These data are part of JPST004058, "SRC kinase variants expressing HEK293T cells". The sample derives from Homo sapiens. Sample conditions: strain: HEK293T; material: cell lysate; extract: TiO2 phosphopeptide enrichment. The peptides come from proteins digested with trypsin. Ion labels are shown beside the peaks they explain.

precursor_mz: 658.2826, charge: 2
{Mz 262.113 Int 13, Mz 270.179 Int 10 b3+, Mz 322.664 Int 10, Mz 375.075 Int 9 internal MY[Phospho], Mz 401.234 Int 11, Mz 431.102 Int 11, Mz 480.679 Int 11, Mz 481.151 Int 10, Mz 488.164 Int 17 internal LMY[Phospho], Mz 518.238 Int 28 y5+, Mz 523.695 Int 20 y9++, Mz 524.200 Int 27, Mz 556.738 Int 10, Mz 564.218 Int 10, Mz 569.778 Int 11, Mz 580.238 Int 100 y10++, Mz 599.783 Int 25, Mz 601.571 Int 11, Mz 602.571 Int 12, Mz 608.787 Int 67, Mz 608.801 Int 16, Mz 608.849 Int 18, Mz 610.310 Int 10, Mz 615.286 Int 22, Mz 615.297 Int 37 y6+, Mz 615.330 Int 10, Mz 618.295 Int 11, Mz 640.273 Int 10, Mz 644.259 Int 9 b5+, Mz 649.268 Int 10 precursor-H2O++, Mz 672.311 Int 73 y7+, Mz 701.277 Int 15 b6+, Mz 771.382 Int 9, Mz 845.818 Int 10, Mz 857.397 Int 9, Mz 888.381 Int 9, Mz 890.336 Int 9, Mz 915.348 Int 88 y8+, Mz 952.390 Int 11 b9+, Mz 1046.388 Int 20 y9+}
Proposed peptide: GVLMY[Phospho]GPPGC[Carbamidomethyl]GK
Estimated probability: 0.99
Close rivals: none in contention
Chemical formula: C54H87N14O18PS2 | Precursor mass error: +0.4 ppm | Bonds covered: 7 of 11 | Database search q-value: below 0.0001 | Protein: 26S proteasome regulatory subunit 6B (PSMC4, P43686) | Location: 201-212 | Species: Homo sapiens | Neutral mass: 1314.551 Da | Order not shown by the fragments: G1-V2, P8-G9, C10-K12